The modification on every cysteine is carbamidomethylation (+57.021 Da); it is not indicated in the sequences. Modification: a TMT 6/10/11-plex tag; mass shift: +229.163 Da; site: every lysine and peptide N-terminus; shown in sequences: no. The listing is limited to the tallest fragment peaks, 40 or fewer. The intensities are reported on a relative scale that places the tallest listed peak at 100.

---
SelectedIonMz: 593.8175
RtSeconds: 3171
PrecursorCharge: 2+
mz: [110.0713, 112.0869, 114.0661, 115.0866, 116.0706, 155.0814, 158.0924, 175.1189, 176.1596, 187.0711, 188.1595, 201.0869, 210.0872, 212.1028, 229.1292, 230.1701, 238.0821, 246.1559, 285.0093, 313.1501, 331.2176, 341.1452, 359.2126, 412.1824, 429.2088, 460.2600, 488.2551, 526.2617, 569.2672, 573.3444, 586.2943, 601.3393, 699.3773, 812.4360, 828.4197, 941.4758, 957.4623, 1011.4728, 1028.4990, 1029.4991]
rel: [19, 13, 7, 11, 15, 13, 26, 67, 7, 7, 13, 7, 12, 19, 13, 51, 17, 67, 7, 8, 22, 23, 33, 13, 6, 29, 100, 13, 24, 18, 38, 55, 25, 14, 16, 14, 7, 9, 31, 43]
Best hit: EEIPGGEAR (very high, 99%)
PTMs: only the fixed ones
Mass error: +1.0 ppm
Explained intensity: 76%
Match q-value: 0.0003
Protein match: Gamma-taxilin (TXLNG, Q9NUQ3)
Organism: Homo sapiens
Order not fixed by the main ion series: P4-G6
Assignments: 175.12 is y1 | 246.16 is y2 | 586.29 is y6 | 699.38 is y7 | 828.42 is y8 | 359.21 is b1 | 488.26 is b2 | 601.34 is b3 | 812.44 is b6 | 941.48 is b7 | 158.09 is y1-NH3 | 229.13 is y2-NH3 | 569.27 is y6-NH3 | 331.22 is a1 | 460.26 is a2 | 573.34 is a3 | 155.08 is int PG | 187.07 is int GE | 201.09 is int EA | 212.10 is int PGG | 341.15 is int PGGE | 412.18 is int PGGEA | 112.09 is R-NH3 immonium | 230.17 is whole tag

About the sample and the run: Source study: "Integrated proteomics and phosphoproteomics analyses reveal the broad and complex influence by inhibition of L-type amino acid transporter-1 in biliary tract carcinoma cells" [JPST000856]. The origin of the sample is Homo sapiens. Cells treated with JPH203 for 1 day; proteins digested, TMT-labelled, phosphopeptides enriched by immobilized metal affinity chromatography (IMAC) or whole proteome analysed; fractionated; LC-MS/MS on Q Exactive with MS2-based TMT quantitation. Recorded for this sample: strain: KKU-100; material: biliary tract cancer cells; extract: whole proteome. Cleavage enzyme: trypsin. The instrument used was Q Exactive.